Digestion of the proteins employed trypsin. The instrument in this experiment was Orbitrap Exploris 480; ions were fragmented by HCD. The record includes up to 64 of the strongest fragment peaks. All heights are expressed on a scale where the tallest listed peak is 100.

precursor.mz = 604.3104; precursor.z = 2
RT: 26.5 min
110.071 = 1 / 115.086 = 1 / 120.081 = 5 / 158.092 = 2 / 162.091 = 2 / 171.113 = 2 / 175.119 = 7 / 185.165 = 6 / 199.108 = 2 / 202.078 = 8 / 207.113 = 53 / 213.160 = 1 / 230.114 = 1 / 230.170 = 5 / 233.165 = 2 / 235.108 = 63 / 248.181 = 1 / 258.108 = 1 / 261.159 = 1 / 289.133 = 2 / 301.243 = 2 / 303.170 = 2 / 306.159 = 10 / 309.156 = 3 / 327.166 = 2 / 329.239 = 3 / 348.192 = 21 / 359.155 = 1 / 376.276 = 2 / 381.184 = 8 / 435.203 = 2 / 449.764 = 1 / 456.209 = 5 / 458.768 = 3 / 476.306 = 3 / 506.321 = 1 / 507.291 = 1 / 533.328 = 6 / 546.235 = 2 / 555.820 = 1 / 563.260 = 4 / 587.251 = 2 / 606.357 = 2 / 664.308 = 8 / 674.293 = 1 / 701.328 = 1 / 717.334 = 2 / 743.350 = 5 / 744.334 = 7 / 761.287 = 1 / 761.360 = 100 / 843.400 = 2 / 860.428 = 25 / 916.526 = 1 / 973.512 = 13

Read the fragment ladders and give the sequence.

The precursor ion at m/z 604.3104 carries charge 2+, so its neutral mass is 1206.606 Da.

In the y series, reading runs from the C-terminus and begins at water plus a proton (19.018):
y1 175.119: +156.101 = R
y2 306.159: +131.040 = M
y3 435.203: +129.044 = E
y4 563.260: +128.057 = Q
y5 664.308: +101.048 = T
y6 761.360: +97.052 = P
y7 860.428: +99.068 = V
y8 973.512: +113.084 = L/I
Difference between MH+ and the last y ion: 234.10 = possibly A + Y, or F + S, or H + P (order not shown)

b ladder as read from the N-terminus, with a proton (1.007) as the base:
b2 235.108: +234.101 = possibly A + Y, or F + S, or H + P (order not shown)
b3 348.192: +113.084 = L/I

Combined: [gap 234.101]LVPTQEMR. These steps give only the mass of each gap. L is written for L/I.

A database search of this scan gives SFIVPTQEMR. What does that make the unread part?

SF accounts for the 234.101 gap (calc. 234.100).
Total: 1206.607 Da calculated, 1206.606 Da from the precursor.

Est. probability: 99%
Interpreted peaks: 120.081 = Imm-F, 158.092 = y(1)-NH3, 171.113 = int(PT-CO), 175.119 = y(1), 185.165 = int(IV-CO), 199.108 = int(PT), 207.113 = a(2), 213.160 = int(IV), 230.114 = int(TQ), 233.165 = int(FI-CO), 235.108 = b(2), 258.108 = int(QE), 261.159 = int(FI), 289.133 = y(2)-NH3, 306.159 = y(2), 309.156 = int(PTQ-H2O), 327.166 = int(PTQ), 348.192 = b(3), 359.155 = int(TQE), 381.184 = y(6) 2+, 435.203 = y(3), 456.209 = int(PTQE), 546.235 = y(4)-NH3, 563.260 = y(4), 587.251 = int(PTQEM), 664.308 = y(5), 743.350 = y(6)-H2O, 744.334 = y(6)-NH3, 761.360 = y(6), 843.400 = y(7)-NH3, 860.428 = y(7), 973.512 = y(8)